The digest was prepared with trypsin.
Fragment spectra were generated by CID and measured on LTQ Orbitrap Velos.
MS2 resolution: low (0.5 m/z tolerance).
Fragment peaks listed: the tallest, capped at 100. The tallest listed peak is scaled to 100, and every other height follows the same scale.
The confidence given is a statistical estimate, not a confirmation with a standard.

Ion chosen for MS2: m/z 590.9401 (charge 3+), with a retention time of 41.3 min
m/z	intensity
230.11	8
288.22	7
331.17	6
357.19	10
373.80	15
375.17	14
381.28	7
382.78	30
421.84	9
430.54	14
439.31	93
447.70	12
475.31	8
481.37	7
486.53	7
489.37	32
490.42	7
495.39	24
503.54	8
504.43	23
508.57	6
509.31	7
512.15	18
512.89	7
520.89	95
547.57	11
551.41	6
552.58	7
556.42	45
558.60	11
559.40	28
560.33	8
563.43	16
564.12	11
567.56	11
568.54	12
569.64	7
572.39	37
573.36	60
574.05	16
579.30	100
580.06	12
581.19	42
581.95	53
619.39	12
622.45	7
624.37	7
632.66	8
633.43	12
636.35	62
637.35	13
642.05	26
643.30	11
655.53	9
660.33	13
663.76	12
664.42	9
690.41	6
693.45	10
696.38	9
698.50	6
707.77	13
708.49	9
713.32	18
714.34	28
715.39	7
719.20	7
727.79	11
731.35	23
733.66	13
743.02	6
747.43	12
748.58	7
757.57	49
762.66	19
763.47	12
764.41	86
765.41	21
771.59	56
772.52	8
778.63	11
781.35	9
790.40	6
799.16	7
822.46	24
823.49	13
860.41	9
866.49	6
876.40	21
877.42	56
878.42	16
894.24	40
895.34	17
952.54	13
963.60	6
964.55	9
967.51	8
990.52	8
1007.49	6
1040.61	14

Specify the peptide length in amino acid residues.
Residue count: 15.

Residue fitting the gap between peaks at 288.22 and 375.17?
With a residue mass of 87.03, serine (S) matches the gap of 86.95.

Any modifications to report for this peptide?
Yes, modified as follows: oxidation on M11.

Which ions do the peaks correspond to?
{"y2": 288.22, "y3": 375.17, "y4": 489.37, "y5": 636.35, "y6": 764.41, "y6^2": 382.78, "y7": 877.42, "y7^2": 439.31, "y8": 1040.61, "y8^2": 520.89, "y9^2": 556.42, "y11^2": 663.76, "y12^2": 727.79, "y13^2": 771.59, "b2": 230.11, "b6": 660.33, "b7": 731.35, "b8": 894.24, "b8^2": 447.70, "b9": 1007.49, "b9^2": 504.43, "b10^2": 568.54, "b11^2": 642.05, "y6-17": 747.43, "y3-18 or b7-18^2": 357.19, "b5 or b10-18^2": 559.40, "y4 isotope": 490.42, "y5 isotope": 637.35, "y6-17 isotope": 748.58, "y6 isotope": 765.41, "y7 isotope": 878.42, "b8 isotope": 895.34}

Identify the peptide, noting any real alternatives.
DNSQNTAYLQM(ox)NSLR
Match probability: 99%
Next best: none in contention

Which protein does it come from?
Ig-like domain-containing protein (A0A8W4FDG3), residues 92 to 106; the same sequence is also encoded elsewhere (other genes: 27).

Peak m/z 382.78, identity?
Assignment for m/z 382.78: y6^2, i.e. the last 6 residues (QMNSLR), charge 2+.

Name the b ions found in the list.
b2, b6, b7, b8, b9, b10 and b11.